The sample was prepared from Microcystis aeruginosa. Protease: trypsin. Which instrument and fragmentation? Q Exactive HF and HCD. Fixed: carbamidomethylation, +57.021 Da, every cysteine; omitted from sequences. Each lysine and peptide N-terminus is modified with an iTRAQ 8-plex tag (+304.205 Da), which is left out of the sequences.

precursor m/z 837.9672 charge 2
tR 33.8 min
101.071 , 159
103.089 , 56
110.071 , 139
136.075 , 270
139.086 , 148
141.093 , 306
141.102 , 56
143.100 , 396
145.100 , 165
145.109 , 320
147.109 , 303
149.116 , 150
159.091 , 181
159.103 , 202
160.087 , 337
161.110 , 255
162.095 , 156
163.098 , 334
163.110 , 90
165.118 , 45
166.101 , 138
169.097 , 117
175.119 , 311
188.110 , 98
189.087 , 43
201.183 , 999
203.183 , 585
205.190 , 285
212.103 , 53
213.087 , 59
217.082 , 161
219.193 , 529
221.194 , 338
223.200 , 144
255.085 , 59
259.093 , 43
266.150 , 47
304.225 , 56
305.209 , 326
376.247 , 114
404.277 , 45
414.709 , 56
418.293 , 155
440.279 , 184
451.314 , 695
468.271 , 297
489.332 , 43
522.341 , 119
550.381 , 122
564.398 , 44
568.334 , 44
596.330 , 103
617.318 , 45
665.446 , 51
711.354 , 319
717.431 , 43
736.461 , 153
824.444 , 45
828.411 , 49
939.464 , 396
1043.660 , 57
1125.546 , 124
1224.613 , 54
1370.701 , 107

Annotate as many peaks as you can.
mz,ion
451.31,y1
939.46,b5
305.21,cleaved tag
711.35,b3
468.27,b1
136.08,immonium Y
440.28,a1
159.09,immonium W
101.07,immonium Q
736.46,y3
1125.55,b6
550.38,y2
596.33,b2
1224.61,b7
824.44,b4
568.33,a2

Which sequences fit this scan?
YQDLDWVK
Conf.: confident
Runners-up: none

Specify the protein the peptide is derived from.
Tetratricopeptide repeat protein (MAE_00070, B0JFN5), residues 239 to 246.

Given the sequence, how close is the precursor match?
Referenced to the computed m/z of 837.9692, the error is -2.4 ppm.

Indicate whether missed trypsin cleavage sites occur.
No, none.